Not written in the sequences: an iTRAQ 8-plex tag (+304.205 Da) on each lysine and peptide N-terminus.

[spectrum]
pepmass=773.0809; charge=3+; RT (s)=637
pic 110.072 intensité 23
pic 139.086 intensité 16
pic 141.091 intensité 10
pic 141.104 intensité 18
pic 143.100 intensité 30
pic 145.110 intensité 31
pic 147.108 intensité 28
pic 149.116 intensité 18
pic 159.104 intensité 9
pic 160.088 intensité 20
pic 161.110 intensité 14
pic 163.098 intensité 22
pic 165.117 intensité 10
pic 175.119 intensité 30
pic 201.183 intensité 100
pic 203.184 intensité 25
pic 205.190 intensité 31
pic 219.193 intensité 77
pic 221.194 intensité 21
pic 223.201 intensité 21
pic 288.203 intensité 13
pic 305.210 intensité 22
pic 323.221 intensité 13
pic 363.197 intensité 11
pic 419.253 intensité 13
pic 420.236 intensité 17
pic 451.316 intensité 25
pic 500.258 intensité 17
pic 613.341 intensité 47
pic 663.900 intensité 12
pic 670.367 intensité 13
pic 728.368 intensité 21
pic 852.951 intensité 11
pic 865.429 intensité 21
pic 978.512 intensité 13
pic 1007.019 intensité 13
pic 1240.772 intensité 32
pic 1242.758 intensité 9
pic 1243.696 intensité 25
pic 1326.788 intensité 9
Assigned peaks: 110.072 -> imm H, 175.119 -> y1, 305.210 -> cleaved tag, 363.197 -> y3, 500.258 -> y4, 613.341 -> y5, 670.367 -> b6^2, 728.368 -> y6, 852.951 -> b9^2, 865.429 -> y7, 978.512 -> y8
First choice: SKEEQELHDIHSTR (confident)
PTMs: only the fixed ones
Measured neutral mass: 2316.221 Da
Order not fixed by the main ion series: S1-E6, S12-T13

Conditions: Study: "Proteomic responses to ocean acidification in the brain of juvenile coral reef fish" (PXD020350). Derived from Acanthochromis polyacanthus. Conditions of this sample: material: whole brain; time: juvenile, 5 weeks old; extract: protein, tryptic peptides, SCX fractionated; mixed channels: control and elevated CO2 (short-term, long-term, inter-generational) for sensitive and tolerant parental phenotypes. Proteins were cut into peptides with trypsin. Run on Q Exactive HF.